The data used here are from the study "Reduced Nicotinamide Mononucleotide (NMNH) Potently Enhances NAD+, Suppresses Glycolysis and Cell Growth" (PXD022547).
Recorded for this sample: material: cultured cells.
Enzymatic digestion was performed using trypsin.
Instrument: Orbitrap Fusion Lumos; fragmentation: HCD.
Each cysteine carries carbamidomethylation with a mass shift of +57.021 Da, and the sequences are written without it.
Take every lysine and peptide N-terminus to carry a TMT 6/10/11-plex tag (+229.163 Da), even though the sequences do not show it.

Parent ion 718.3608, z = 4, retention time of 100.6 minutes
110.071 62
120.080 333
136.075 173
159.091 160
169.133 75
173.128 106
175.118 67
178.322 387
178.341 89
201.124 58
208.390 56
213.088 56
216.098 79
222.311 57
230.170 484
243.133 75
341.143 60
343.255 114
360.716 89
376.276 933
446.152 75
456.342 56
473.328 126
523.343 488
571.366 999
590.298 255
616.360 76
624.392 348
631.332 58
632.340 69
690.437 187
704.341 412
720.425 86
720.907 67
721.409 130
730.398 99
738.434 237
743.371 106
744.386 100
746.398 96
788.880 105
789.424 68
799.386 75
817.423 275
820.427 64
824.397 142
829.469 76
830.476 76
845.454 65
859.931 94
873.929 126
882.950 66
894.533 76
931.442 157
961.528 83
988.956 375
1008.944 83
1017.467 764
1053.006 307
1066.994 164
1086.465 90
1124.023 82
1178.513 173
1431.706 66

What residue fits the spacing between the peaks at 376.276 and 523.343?
The step is 147.067; phenylalanine (F) has residue mass 147.068 and matches it.

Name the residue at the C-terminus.
It is lysine (K).

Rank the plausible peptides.
GSTDNLMDDIERAVDDGVNTFK [firm]

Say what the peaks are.
376.276 -> y1, 523.343 -> y2, 624.392 -> y3, 738.434 -> y4, 799.386 -> y19³⁺, 590.298 -> b4, 704.341 -> b5, 817.423 -> b6, 1178.513 -> b9, 788.880 -> b12²⁺, 824.397 -> b13²⁺, 873.929 -> b14²⁺, 931.442 -> b15²⁺, 988.956 -> b16²⁺, 1017.467 -> b17²⁺, 1066.994 -> b18²⁺, 1124.023 -> b19²⁺, 720.425 -> y4-H2O, 721.409 -> y4-NH3, 360.716 -> y4-H2O²⁺, 1008.944 -> b17-NH3²⁺, 216.098 -> internal NT, 243.133 -> internal IE, 120.080 -> immonium F, 230.170 -> intact tag

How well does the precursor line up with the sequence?
Calculated m/z 718.3615 implies an error of -1.0 ppm.

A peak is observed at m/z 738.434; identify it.
Peak at m/z 738.434, assigned y4: the last 4 residues (NTFK), charge 1+.

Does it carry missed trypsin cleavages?
It contains 1, located after R12.